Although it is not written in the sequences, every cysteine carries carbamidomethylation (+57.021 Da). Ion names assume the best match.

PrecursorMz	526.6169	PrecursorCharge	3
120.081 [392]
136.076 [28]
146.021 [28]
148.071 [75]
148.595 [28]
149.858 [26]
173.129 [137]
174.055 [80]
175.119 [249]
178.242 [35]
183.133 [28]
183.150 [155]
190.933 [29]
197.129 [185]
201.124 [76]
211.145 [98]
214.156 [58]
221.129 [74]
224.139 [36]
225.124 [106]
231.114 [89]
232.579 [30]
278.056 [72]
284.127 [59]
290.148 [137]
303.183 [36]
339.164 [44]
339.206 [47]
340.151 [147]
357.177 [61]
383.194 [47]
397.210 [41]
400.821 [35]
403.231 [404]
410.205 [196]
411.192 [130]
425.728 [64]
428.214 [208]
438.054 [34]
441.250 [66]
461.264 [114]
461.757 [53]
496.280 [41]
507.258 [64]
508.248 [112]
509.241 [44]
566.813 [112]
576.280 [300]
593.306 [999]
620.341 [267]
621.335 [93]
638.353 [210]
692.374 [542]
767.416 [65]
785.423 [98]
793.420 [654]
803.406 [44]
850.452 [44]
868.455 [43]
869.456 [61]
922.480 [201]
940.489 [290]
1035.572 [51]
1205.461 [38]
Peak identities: {"y1+": 175.119, "y2+": 290.148, "y3+": 403.231, "y4+": 593.306, "y5+": 692.374, "y6+": 793.420, "y6++": 397.210, "y7+": 940.489, "b3+": 357.177, "b4+": 428.214, "b6+": 638.353, "b7+": 785.423, "y4-NH3+": 576.280, "y7-H2O+": 922.480, "y8-H2O+": 1035.572, "y9-H2O++": 566.813, "b2-H2O+": 224.139, "b2-NH3+": 225.124, "b3-H2O+": 339.164, "b3-NH3+": 340.151, "b4-H2O+": 410.205, "b4-NH3+": 411.192, "b5-H2O+": 507.258, "b6-H2O+": 620.341, "b7-H2O+": 767.416, "b8-H2O+": 868.455, "a2+": 214.156, "int TV-CO": 173.129, "int PL-CO": 183.150, "int TV": 201.124, "int PL": 211.145, "int DAP": 284.127, "Imm-F": 120.081}
Best candidate: QLDAPLFTVW(+3.99)LDR
Reliability: good, 90%
Modified residues: oxidation to kynurenine on W10
Calculated monoisotopic mass: 1576.8249 Da
Error: +2.5 ppm
Share of listed intensity explained: 79%
Bonds covered: 9 of 12
Organism: Caenorhabditis elegans
Precursor neutral mass: 1576.829 Da
Residues whose order the peaks leave open: Q1-D3, P5-L6

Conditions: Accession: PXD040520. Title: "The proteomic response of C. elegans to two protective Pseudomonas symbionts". organism=Caenorhabditis elegans. Digestion of the proteins employed trypsin. Spectra were acquired by HCD fragmentation; the instrument was Orbitrap Fusion Lumos.